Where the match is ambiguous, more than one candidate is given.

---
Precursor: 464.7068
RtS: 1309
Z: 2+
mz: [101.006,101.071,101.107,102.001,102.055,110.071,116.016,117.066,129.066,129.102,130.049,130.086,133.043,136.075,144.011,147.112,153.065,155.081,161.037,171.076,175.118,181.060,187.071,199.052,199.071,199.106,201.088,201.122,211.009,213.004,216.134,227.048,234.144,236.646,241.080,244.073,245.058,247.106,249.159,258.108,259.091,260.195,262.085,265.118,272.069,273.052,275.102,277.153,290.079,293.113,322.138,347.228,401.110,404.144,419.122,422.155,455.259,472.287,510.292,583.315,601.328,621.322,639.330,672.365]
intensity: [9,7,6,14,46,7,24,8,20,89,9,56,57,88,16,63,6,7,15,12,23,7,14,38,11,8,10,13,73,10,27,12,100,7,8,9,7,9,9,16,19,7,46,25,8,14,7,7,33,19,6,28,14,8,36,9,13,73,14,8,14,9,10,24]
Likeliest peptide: C(+57.02)EEYLSK - 99%
Monoisotopic mass: 927.4008 Da; Precursor mass error: -1.9 ppm; Bonds covered: 5 of 6; Source protein: GH11341p (Rpn5, Q9V3Z4); Position in protein: 430-436; Protein's organism: Drosophila melanogaster; Order taken from the database: C1-E2
Assigned peaks: imm. K 101.107, imm. E 102.055, y(1)-H2O+ 129.102, y(1)-NH3+ 130.086, a(1)+ 133.043, imm. Y 136.075, y(1)+ 147.112, int(LS) 201.122, y(2)-H2O+ 216.134, y(2)+ 234.144, int(EE-H2O) 241.080, int(YL-CO) 249.159, int(EE) 259.091, a(2)+ 262.085, int(EY-CO) 265.118, b(2)-H2O+ 272.069, int(EY-H2O) 275.102, int(YL) 277.153, b(2)+ 290.079, int(EY) 293.113, y(3)+ 347.228, b(3)-H2O+ 401.110, int(EEY-H2O) 404.144, b(3)+ 419.122, int(EEY) 422.155, y(4)+ 510.292, y(5)-H2O+ 621.322, y(5)+ 639.330

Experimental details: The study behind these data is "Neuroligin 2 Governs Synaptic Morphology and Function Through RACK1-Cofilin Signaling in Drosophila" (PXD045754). The sample analysed here came from Drosophila melanogaster. Digestion was done with trypsin. Acquisition: HCD on Q Exactive.